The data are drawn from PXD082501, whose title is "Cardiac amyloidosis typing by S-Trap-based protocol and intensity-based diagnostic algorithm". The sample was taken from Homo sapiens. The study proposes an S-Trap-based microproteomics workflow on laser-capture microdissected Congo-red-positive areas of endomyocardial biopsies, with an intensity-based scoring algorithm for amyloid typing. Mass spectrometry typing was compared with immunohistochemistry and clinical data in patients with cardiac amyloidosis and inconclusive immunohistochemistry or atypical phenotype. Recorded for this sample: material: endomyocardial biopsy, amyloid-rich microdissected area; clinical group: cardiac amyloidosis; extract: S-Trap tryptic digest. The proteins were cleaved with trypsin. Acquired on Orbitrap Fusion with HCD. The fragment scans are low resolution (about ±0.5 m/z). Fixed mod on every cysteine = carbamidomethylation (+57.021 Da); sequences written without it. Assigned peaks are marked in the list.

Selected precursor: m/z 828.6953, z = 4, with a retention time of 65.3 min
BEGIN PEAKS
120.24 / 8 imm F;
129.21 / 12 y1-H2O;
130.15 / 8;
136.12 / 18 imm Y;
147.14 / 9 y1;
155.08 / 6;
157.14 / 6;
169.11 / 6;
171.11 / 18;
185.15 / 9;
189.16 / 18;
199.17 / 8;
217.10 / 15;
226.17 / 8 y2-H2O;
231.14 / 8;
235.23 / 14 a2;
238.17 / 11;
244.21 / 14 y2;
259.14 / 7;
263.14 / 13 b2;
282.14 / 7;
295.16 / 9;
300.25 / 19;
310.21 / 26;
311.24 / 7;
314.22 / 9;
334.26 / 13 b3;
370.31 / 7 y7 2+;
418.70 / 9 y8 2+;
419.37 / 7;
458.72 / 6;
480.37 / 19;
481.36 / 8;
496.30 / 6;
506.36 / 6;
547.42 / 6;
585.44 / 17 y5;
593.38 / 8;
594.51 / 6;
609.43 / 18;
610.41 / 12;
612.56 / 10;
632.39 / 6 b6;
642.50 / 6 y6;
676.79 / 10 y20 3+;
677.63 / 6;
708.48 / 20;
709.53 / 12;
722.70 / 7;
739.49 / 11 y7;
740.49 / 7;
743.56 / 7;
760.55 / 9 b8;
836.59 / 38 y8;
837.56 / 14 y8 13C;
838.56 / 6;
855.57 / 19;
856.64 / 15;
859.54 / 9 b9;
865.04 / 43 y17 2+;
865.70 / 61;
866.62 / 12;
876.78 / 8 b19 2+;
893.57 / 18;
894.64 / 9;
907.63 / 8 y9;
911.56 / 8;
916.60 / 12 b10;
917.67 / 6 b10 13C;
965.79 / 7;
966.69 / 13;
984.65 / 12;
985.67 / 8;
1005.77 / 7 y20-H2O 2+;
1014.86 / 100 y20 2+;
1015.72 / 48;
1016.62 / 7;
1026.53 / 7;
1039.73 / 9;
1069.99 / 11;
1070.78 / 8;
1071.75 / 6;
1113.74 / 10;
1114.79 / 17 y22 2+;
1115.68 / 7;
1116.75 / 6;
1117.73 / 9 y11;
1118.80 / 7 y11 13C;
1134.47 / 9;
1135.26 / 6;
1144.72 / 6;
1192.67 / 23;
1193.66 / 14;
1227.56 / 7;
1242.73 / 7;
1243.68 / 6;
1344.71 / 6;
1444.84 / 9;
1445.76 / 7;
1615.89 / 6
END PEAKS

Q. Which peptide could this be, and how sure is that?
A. VYAINAAGVGPASLPSDPATARDPIAPPGPPFPK
Estimated probability: 0.99

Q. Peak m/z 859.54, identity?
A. m/z: 859.54 | Ion: b9 | Description: the first 9 residues (VYAINAAGV), charge 1+

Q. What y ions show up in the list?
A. y1, y2, y5, y6, y7, y8, y9, y11, y17, y20 and y22.